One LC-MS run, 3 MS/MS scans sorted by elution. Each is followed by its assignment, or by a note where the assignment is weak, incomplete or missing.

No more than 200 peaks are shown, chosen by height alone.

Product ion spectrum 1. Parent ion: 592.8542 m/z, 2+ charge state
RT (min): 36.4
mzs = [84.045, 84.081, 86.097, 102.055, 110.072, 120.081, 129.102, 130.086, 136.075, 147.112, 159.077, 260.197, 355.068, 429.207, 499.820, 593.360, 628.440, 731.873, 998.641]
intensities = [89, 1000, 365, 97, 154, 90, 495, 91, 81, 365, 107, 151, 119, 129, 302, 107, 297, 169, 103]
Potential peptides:
- GEK[+114.0429]QGVVLLK, 90%
Peak labels: 84.08 K-NH3 immonium; 129.10 y1-H2O; 86.10 L/I immonium; 147.11 y1; 499.82 y8(2+); 628.44 y6; 260.20 y2; 429.21 b3; 159.08 a2; 998.64 y8; 102.06 E immonium; 130.09 y1-NH3; 84.05 E-H2O immonium

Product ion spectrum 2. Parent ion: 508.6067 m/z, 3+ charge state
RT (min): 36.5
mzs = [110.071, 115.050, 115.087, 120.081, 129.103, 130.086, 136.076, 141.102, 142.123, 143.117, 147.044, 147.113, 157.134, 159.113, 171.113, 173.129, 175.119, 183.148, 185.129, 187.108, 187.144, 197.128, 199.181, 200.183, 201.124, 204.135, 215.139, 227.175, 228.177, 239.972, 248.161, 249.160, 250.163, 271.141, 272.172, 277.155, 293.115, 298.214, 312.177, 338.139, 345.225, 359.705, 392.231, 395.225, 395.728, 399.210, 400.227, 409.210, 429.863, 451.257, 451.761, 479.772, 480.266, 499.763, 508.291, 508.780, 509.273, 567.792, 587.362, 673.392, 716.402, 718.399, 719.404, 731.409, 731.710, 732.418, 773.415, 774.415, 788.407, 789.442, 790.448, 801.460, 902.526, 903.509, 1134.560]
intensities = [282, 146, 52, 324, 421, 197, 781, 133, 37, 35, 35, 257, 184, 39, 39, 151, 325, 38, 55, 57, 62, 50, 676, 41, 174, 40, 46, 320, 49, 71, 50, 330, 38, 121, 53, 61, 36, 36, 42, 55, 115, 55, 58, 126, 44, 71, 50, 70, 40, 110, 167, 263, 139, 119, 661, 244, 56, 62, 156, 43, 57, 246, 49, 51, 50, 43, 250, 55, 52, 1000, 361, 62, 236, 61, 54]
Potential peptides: no peptide assigned

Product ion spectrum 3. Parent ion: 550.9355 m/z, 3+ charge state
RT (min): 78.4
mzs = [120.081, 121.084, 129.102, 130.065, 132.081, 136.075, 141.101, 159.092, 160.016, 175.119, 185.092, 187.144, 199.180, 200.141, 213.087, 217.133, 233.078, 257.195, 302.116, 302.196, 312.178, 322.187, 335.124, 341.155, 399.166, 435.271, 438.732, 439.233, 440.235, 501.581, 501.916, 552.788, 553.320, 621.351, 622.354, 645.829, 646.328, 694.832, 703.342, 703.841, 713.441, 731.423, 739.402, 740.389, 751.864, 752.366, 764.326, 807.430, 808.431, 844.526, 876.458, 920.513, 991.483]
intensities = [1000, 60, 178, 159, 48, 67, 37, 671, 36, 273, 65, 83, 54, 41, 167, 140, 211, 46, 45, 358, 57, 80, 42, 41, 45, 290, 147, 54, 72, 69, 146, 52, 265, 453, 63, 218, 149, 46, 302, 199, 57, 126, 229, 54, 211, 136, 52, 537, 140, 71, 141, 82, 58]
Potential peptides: no confident match
Part of the spectrum fits: KKIYPTIWWLFR [z=3] - 175.12 y1; 257.20 b2; 322.19 y2; 435.27 y3; 621.35 y4; 807.43 y5; 844.53 b7; 920.51 y6

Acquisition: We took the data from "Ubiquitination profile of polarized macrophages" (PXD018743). The sample is from Mus musculus. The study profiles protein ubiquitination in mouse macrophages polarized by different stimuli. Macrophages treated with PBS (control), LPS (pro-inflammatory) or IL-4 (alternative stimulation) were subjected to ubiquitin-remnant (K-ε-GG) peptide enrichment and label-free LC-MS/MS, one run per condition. Urea lysis, DTT reduction, iodoacetamide alkylation, trypsin digestion, C18 desalting, K-ε-GG antibody enrichment (PTMScan); nanoLC on 30 cm C18 column, Q Exactive Plus data-dependent top 10, positive mode. Recorded for this sample: material: macrophages; treatment: vehicle (PBS); extract: K-ε-GG ubiquitin remnant peptide enrichment. The digest was prepared with trypsin. Fragmentation technique: HCD.